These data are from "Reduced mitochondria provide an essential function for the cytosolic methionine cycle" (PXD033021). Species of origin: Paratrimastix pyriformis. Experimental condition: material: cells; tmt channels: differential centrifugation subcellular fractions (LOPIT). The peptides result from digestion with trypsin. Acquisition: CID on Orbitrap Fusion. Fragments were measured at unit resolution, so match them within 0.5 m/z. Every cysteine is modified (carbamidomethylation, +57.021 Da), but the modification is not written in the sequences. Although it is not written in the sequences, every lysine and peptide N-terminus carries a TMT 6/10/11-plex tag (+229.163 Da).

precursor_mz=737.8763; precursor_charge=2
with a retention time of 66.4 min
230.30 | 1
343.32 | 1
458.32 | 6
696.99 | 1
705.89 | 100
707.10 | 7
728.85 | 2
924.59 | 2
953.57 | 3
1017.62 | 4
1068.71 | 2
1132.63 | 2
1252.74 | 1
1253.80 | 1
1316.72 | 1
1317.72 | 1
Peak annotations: y7 (1017.62), b1 +I (343.32), b2 +D (458.32), p-H2O^2 (728.85)
Candidate sequences:
1. IDCGGGYM[+15.9949]K, 90%
Molecular formula: C57[13C]8H105N13[15N]2O19S2 | Calculated monoisotopic mass: 1473.7362 Da | Precursor mass error: +1.3 ppm | Bond coverage: 2 of 8 | Source protein: Calnexin 1 (PAPYR_8154, A0ABQ8UFE8) | Residues: 142-150 | Neutral mass: 1473.738 Da | Residues whose order the peaks leave open: C3-K9